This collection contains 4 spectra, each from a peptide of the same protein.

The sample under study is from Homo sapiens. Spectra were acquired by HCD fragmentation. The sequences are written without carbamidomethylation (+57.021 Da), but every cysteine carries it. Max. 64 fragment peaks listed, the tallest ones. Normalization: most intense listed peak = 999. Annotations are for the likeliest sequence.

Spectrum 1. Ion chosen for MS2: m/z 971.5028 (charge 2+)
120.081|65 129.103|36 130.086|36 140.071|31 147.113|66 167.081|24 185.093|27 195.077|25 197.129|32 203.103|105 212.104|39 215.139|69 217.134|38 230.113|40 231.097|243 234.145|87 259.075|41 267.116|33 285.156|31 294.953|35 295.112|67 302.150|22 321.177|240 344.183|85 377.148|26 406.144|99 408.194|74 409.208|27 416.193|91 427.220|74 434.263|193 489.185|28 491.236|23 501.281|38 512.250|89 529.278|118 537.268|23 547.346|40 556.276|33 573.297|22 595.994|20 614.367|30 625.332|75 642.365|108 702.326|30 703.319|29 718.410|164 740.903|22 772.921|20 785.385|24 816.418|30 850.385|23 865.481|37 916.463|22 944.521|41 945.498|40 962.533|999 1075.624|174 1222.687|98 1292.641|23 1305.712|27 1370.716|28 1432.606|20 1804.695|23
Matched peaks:
- y1, 147.113
- y2, 234.145
- y3, 321.177
- y4, 434.263
- y5, 547.346
- y7, 718.410
- y8, 865.481
- y9, 962.533
- y10, 1075.624
- y11, 1222.687
- b2, 231.097
- b3, 344.183
- y1-H2O, 129.103
- y1-NH3, 130.086
- y9-H2O, 944.521
- y9-NH3, 945.498
- b4-H2O, 427.220
- a2, 203.103
- int. LT-H2O, 197.129
- int. TQ-H2O, 212.104
- int. LT, 215.139
- int. TQ, 230.113
- int. M(+15.99)F-CO, 267.116
- int. GNI, 285.156
- int. M(+15.99)F, 295.112
- int. PFG, 302.150
- int. TQM(+15.99), 377.148
- int. M(+15.99)FL, 408.194
- int. PFGN, 416.193
- int. PFGNI, 529.278
- int. PFGNII, 642.365
- immonium F, 120.081
Best hit: TELTQM(+15.99)FLPFGNIISSK
Chance of being right: 99%

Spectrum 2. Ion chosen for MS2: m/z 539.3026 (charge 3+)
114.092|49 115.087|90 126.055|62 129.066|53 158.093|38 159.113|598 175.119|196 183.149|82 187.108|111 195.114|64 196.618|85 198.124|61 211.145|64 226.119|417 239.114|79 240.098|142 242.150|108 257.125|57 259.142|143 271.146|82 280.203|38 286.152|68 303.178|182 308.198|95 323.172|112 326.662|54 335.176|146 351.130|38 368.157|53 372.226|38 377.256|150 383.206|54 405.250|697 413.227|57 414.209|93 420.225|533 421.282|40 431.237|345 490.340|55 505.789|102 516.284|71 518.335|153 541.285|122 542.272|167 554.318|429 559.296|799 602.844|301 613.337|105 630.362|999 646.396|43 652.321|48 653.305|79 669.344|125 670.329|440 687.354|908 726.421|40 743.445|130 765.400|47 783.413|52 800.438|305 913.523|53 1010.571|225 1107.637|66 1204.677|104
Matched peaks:
- y1, 175.119
- y2, 303.178
- y3, 431.237
- y4, 559.296
- y5, 687.354
- y6, 800.438
- y7, 913.523
- y8, 1010.571
- y8^2+, 505.789
- y9, 1107.637
- y9^2+, 554.318
- y10, 1204.677
- y10^2+, 602.844
- b2, 187.108
- y1-NH3, 158.093
- y2-NH3, 286.152
- y3-H2O, 413.227
- y3-NH3, 414.209
- y4-H2O, 541.285
- y4-NH3, 542.272
- y5-NH3, 670.329
- y6-NH3, 783.413
- a2, 159.113
- int. PL-CO, 183.149
- int. PP, 195.114
- int. PQ-CO, 198.124
- int. PL, 211.145
- int. PQ, 226.119
- int. LQ, 242.150
- int. QQ, 257.125
- int. PPL, 308.198
- int. PQP, 323.172
- int. PPPL, 405.250
- int. PQPP, 420.225
- int. PPLL, 421.282
- int. PPPLL, 518.335
- int. PQPPPL, 630.362
- int. PPPLLQ, 646.396
Best hit: SVPQPPPLLQQQQR
Chance of being right: 99%

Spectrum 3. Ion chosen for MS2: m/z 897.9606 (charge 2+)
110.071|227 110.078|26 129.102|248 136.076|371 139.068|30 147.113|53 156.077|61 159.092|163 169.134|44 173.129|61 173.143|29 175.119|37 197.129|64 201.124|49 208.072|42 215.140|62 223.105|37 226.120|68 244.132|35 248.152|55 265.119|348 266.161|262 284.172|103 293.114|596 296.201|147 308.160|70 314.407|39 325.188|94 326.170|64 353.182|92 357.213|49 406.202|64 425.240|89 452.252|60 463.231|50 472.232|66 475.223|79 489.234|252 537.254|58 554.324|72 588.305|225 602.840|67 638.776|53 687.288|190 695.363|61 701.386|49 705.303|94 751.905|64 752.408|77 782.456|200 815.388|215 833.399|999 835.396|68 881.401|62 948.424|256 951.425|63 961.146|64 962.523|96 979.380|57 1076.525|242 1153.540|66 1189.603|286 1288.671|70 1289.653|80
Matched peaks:
- y1, 147.113
- y2, 284.172
- y4, 472.232
- y7, 833.399
- y8, 948.424
- y9, 1076.525
- y10, 1189.603
- y11, 1288.671
- y12^2+, 695.363
- y13^2+, 751.905
- b2, 293.114
- b8, 962.523
- y1-H2O, 129.102
- y2-H2O, 266.161
- y7-H2O, 815.388
- b4-H2O, 489.234
- b5-H2O, 588.305
- b6-H2O, 701.386
- a2, 265.119
- int. TV-CO, 173.129
- int. LT-H2O, 197.129
- int. TV, 201.124
- int. LT, 215.140
- int. LKD, 357.213
- int. PYTGMH, 687.288
- immonium H, 110.071
- immonium Y, 136.076
- y13^2+ iso1, 752.408
Best hit: YELTVLKDPYTGMHK
Chance of being right: 99%

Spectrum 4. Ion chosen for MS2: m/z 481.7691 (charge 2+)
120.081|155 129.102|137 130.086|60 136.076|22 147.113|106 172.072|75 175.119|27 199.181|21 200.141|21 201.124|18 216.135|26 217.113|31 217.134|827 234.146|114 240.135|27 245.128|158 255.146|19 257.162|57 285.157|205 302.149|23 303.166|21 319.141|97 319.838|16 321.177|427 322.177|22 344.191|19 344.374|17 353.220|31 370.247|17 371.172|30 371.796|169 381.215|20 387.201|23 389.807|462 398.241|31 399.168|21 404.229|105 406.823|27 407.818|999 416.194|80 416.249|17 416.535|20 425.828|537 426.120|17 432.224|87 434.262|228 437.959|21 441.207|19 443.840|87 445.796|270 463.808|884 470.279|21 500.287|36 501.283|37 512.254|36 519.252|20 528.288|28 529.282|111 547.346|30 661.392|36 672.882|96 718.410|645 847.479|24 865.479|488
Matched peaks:
- y1, 147.113
- y2, 234.146
- y3, 321.177
- y4, 434.262
- y5, 547.346
- y6, 661.392
- y7, 718.410
- y8, 865.479
- b2, 245.128
- b3, 302.149
- b4, 416.194
- b5, 529.282
- y1-H2O, 129.102
- y1-NH3, 130.086
- y2-H2O, 216.135
- y3-H2O, 303.166
- y4-H2O, 416.249
- b4-NH3, 399.168
- b5-NH3, 512.254
- a2, 217.134
- a5, 501.283
- int. GN, 172.072
- int. IS, 201.124
- int. GNI, 285.157
- int. FGN, 319.141
- int. GNII, 398.241
- int. FGNI, 432.224
- immonium F, 120.081
Best hit: PFGNIISSK
Chance of being right: 99%

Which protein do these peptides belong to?
CUGBP Elav-like family member 5 (CELF5, Q8N6W0).

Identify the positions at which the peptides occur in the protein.
YELTVLKDPYTGMHK (72-86), SVPQPPPLLQQQQR (381-394), TELTQMFLPFGNIISSK (414-430), PFGNIISSK (422-430).

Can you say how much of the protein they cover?
Sequence coverage is 9% (46 of 485 residues).